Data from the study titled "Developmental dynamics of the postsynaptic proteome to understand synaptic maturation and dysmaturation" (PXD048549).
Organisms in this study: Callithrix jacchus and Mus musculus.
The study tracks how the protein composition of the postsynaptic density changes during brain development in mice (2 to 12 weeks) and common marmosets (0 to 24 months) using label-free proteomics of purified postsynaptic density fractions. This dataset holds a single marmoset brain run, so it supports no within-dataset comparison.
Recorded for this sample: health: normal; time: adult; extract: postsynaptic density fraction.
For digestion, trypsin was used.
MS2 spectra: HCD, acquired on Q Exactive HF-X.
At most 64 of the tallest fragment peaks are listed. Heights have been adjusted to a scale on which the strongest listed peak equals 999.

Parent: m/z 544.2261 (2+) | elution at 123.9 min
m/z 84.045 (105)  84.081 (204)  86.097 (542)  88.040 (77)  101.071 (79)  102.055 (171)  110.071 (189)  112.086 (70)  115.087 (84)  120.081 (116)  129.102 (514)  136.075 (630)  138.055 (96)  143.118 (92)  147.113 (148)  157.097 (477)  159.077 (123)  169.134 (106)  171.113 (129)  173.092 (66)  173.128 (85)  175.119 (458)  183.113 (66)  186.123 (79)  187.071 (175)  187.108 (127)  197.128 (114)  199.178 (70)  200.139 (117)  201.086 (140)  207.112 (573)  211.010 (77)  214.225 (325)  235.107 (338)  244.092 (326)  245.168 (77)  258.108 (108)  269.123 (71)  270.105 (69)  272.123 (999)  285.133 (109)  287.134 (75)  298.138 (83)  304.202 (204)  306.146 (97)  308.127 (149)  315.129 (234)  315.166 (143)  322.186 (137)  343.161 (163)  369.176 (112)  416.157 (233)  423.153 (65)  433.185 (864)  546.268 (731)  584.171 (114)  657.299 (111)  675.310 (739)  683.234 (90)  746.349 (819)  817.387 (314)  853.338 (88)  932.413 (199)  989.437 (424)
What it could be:
1. AYAVVC(cm)DC(cm)K, probability 99%
Modifications: carboxymethylation on C6 and carboxymethylation on C8 | Calculated mass: 1086.4362 Da | Mass error: +1.3 ppm | Share of listed intensity explained: 21% | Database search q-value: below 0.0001 | Measured neutral mass: 1086.438 Da | Order taken from the database: A1-Y2
Fragment ions: [(84.081, "Imm-K-NH3"), (88.040, "Imm-D"), (129.102, "y1-H2O"), (136.075, "Imm-Y"), (147.113, "y1"), (207.112, "a2"), (235.107, "b2"), (306.146, "b3"), (308.127, "y2"), (423.153, "y3"), (584.171, "y4"), (683.234, "y5"), (853.338, "y7")]